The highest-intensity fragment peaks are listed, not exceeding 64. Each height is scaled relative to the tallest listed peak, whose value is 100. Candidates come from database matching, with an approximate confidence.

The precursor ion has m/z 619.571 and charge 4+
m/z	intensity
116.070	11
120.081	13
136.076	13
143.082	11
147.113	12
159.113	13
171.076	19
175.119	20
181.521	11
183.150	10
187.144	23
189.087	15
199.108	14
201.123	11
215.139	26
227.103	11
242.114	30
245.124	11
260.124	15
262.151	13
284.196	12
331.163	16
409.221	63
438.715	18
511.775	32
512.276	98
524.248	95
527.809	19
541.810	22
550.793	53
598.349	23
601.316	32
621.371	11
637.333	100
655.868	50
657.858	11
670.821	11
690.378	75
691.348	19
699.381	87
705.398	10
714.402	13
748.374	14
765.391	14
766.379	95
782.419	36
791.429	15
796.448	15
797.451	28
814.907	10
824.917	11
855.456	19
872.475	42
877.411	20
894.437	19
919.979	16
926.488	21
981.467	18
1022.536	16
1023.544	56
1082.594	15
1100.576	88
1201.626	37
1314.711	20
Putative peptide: LGISHINHPLLDSPSQELDFSR
Estimated confidence: 0.99
Mods: none; Monoisotopic mass: 2474.2554 Da; Matched intensity: 51%; Organism: Toxoplasma gondii; Measured neutral mass: 2474.255 Da; Order not shown by the fragments: L1-I3, S4-I6, N7-H8, P9-L10
Marked peaks:
- y1, 175.12
- y2, 262.15
- y3, 409.22
- y4, 524.25
- y5, 637.33
- y6, 766.38
- y7, 894.44
- y8, 981.47
- b3, 284.20
- b6, 621.37
- b8, 872.48
- b10^2, 541.81
- b11^2, 598.35
- b12^2, 655.87
- b13^2, 699.38
- b15^2, 791.43
- b16^2, 855.46
- b17^2, 919.98
- y2-NH3, 245.12
- y6-H2O, 748.37
- y7-NH3, 877.41
- y7-H2O^2, 438.72
- b13-H2O^2, 690.38
- b15-H2O^2, 782.42
- int(IS), 201.12
- F immonium, 120.08

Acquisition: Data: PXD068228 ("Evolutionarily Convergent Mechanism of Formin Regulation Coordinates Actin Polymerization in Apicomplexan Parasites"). The origin of the sample is Toxoplasma gondii ME49. The sample: strain: ME49; extract: in-gel tryptic digest. Cleavage enzyme: trypsin. The data come from Orbitrap Eclipse.